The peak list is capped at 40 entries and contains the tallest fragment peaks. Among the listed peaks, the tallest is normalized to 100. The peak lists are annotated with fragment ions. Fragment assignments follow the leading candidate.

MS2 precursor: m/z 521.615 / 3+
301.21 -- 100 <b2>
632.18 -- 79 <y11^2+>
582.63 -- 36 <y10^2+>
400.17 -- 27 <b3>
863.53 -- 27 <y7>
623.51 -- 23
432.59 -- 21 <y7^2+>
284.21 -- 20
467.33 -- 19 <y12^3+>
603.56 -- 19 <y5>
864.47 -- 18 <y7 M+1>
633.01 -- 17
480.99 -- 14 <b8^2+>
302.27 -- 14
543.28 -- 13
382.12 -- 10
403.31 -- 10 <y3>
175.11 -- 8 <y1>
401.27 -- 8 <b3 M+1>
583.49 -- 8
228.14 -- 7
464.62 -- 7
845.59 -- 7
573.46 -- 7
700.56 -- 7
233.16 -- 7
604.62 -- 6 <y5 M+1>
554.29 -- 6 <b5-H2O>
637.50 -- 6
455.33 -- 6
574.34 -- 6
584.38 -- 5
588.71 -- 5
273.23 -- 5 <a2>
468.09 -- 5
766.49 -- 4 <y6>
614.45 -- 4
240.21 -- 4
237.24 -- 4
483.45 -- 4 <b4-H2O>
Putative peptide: YHVTAKPYTVVER
Chance of being right: 99%
Calculated mass: 1561.8253 Da | Cleavages seen: 8 of 12 | Precursor neutral mass: 1561.823 Da

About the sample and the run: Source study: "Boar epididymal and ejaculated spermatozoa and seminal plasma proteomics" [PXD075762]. In terms of species, the sample is from Sus scrofa domesticus. Experimental condition: strain: Pietrain; material: ejaculated spermatozoa; health: mature fertile; fraction: gel band 16; extract: SDS extraction, SDS-PAGE in-gel tryptic digest. Protein cleavage by trypsin. MS/MS on LTQ Orbitrap Velos, fragmentation by CID. Fragment m/z values are accurate only to about 0.5.